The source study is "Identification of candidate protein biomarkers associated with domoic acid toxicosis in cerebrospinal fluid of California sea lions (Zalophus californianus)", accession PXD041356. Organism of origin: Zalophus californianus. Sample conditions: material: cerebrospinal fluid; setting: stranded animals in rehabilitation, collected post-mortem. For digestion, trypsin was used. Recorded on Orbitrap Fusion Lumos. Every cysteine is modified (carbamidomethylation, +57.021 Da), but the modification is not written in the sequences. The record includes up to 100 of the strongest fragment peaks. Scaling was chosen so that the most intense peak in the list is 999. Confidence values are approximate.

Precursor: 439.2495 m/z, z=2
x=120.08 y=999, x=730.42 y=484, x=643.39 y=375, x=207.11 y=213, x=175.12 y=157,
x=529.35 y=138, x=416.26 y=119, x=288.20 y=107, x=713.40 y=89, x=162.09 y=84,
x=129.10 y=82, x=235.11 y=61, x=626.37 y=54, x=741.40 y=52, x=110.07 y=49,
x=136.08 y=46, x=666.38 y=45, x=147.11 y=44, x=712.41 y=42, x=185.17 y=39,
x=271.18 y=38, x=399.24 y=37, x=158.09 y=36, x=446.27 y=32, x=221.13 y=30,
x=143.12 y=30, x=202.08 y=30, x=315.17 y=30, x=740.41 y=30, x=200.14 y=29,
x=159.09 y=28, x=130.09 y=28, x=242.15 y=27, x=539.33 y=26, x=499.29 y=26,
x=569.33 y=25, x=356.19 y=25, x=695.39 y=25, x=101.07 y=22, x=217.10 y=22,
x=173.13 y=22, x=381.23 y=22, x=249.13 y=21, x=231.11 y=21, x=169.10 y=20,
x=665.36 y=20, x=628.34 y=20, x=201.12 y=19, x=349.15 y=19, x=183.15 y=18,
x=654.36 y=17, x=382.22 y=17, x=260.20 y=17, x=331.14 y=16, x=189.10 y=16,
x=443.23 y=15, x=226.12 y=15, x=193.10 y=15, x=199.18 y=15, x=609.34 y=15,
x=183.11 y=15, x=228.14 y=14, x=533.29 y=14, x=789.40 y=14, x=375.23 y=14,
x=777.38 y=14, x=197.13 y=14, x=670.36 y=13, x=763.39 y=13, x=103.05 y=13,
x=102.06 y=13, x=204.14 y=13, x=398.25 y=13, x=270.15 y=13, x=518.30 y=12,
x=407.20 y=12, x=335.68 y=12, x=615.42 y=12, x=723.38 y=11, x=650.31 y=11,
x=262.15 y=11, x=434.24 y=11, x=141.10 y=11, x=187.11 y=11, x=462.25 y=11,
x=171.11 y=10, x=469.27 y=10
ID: FSNIQIR - 50% / FSNLQIR - 50%
Ion assignments for the leading candidate:
120.08	F immonium
730.42	y6
643.39	y5
207.11	a2
175.12	y1
529.35	y4
416.26	y3
288.20	y2
713.40	y6-NH3
235.11	b2
626.37	y5-NH3
712.41	y6-H2O
271.18	y2-NH3
399.24	y3-NH3
158.09	y1-NH3
202.08	internal-SN
315.17	internal-SNI
200.14	internal-NI-CO
242.15	internal-IQ
356.19	internal-NIQ
101.07	Q immonium
217.10	b2-H2O
349.15	b3
331.14	b3-H2O
443.23	internal-SNIQ
228.14	internal-NI
398.25	y3-H2O